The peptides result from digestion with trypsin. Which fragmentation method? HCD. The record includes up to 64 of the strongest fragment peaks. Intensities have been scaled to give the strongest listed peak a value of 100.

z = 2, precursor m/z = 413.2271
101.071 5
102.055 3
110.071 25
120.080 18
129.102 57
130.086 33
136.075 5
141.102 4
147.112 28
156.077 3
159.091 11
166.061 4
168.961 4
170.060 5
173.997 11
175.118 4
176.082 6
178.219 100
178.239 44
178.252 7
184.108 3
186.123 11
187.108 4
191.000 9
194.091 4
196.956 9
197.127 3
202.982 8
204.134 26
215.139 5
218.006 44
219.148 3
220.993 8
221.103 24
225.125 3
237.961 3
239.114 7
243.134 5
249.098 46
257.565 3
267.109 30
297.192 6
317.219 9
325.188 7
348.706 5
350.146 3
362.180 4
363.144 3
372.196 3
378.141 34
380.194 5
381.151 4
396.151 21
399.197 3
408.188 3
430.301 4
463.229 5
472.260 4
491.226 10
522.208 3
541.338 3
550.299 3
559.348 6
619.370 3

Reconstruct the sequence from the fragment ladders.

Precursor at m/z 413.2271 and 2+, hence neutral mass 824.440 Da.

y-ion series, C-terminus onward, starting at 19.018 (water plus a proton):
y1 147.112: +128.094 = K
y2 204.134: +57.022 = G
y3 317.219: +113.085 = L/I
y4 430.301: +113.082 = L/I
y5 559.348: +129.047 = E
Delta (MH+ - last y): 266.10 = tentatively E + H, order unknown

b series, read from the N-terminus, starting from a proton (1.007):
b2 267.109: +266.102 = tentatively E + H, order unknown
b3 396.151: +129.042 = E

Result: <266.102>ELLGK, incomplete where a mass is shown. L stands for leucine or isoleucine, which have the same mass.

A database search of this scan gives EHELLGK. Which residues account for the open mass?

Gap 266.102 -> EH (266.102)
Peptide mass: 824.439 Da (calculated).

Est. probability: 99%
Assignments:
mz,ion
102.055,a1
110.071,imm H
129.102,y1-H2O
130.086,y1-NH3
147.112,y1
186.123,y2-H2O
187.108,y2-NH3
204.134,y2
239.114,a2
249.098,b2-H2O
267.109,b2
317.219,y3
348.706,y6^2
362.180,internal HEL-H2O
378.141,b3-H2O
380.194,internal HEL
396.151,b3
430.301,y4
491.226,b4-H2O
541.338,y5-H2O
559.348,y5